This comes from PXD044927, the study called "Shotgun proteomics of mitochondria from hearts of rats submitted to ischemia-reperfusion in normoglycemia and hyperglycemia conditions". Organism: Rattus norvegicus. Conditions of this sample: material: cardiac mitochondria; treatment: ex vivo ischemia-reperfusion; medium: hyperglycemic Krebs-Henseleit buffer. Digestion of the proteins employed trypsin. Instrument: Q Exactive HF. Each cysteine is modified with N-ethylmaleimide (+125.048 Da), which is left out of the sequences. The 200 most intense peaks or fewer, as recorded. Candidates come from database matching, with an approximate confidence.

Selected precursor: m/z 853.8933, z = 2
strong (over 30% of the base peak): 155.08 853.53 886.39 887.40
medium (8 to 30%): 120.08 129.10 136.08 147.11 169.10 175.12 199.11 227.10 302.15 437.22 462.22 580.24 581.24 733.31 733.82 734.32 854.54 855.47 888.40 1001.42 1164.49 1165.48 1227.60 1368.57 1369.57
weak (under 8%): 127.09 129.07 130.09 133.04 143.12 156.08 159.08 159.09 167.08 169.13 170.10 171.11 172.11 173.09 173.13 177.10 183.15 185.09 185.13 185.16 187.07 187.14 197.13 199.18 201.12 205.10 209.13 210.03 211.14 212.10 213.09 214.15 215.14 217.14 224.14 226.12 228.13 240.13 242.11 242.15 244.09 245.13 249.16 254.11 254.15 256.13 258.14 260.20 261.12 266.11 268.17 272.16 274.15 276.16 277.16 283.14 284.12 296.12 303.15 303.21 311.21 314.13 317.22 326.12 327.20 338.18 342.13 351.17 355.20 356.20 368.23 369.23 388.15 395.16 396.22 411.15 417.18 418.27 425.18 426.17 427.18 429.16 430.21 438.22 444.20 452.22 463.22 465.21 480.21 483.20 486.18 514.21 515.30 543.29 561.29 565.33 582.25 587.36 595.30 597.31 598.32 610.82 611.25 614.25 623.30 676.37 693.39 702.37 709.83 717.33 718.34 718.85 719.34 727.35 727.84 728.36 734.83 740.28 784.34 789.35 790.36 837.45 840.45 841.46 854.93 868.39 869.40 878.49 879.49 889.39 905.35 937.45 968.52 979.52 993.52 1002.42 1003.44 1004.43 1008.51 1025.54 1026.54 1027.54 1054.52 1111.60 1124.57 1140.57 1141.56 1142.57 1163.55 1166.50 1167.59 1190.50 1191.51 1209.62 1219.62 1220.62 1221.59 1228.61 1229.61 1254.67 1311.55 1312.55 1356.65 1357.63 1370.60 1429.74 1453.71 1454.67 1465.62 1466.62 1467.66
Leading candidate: AGLPGFYDPCVGEEK (prob. 99%)
Modifications: only the fixed ones
Elemental formula: C77H111N17O25S
Calculated monoisotopic mass: 1705.7658 Da
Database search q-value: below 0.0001
Taxon: Rattus norvegicus
Annotated peaks:
m/z 120.08: immonium F
m/z 129.07: b2
m/z 129.10: y1-18
m/z 130.09: y1-17
m/z 136.08: immonium Y
m/z 147.11: y1
m/z 214.15: a3
m/z 224.14: b3-18
m/z 242.15: b3
m/z 258.14: y2-18
m/z 268.17: internal-GLP
m/z 276.16: y2
m/z 302.15: internal-PGF
m/z 303.15: internal-PGF+i
m/z 368.23: a5
m/z 369.23: a5+i
m/z 396.22: b5
m/z 425.18: internal-PCV
m/z 462.22: y4
m/z 463.22: y4+i
m/z 465.21: internal-PGFY
m/z 515.30: a6
m/z 543.29: b6
m/z 561.29: y5
m/z 580.24: internal-PGFYD
m/z 581.24: internal-PGFYD+i
m/z 582.25: internal-PGFYD+2i
m/z 611.25: internal-PCVGE
m/z 733.31: y12^2
m/z 733.82: y12^2+i
m/z 734.32: y12^2+2i
m/z 734.83: y12^2+3i
m/z 789.35: y6
m/z 868.39: y7-18
m/z 869.40: y7-18+i
m/z 886.39: y7
m/z 887.40: y7+i
m/z 888.40: y7+2i
m/z 1001.42: y8
m/z 1002.42: y8+i
m/z 1164.49: y9
m/z 1165.48: y9+i
m/z 1311.55: y10
m/z 1312.55: y10+i
m/z 1368.57: y11
m/z 1369.57: y11+i
m/z 1465.62: y12
m/z 1466.62: y12+i